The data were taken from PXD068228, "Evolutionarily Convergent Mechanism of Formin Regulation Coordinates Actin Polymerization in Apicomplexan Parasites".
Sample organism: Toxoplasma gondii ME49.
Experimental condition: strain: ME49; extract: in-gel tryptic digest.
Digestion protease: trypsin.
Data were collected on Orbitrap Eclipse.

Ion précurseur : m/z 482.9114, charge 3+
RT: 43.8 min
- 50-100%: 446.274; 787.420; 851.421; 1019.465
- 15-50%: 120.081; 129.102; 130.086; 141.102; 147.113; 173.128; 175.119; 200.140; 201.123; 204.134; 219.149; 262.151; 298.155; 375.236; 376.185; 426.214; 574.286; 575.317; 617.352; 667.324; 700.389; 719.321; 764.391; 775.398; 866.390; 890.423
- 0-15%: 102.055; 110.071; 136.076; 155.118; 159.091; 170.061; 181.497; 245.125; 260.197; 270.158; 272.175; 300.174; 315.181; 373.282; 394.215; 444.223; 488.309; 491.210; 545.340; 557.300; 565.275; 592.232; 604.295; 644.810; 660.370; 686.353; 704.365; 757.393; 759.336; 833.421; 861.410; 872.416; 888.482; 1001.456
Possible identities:
  IWKEDAEEALSR, 99%
Mods: none
Elemental formula: C63H99N17O22
Share of listed intensity explained: 36%
Bond coverage: 11 of 11
Protein: U5 snRNP-associated subunit, putative (TGME49_205220, S8F2L2)
Organism: Toxoplasma gondii
Precursor neutral mass: 1445.712 Da
Order not shown by the fragments: none
Assigned peaks: {"102.055": "E immonium", "159.091": "W immonium", "175.119": "y1", "245.125": "y2-NH3", "262.151": "y2", "272.175": "a2", "300.174": "b2", "375.236": "y3", "426.214": "internal WKE-H2O", "444.223": "internal WKE", "446.274": "y4", "565.275": "y10-H2O++", "574.286": "y10++", "575.317": "y5", "667.324": "y11++", "686.353": "y6-H2O", "704.365": "y6", "757.393": "y7-H2O", "775.398": "y7", "872.416": "b7", "890.423": "y8", "1001.456": "b8", "1019.465": "y9"}
Likely also present: LSM(+15.99)EDLLK, 2+, precursor 482.76. Ions: y1 147.113, b2 201.123, y2 260.197, y3 373.282, y4 488.309, b5 592.232, y5 617.352, y6 764.391, y7 851.421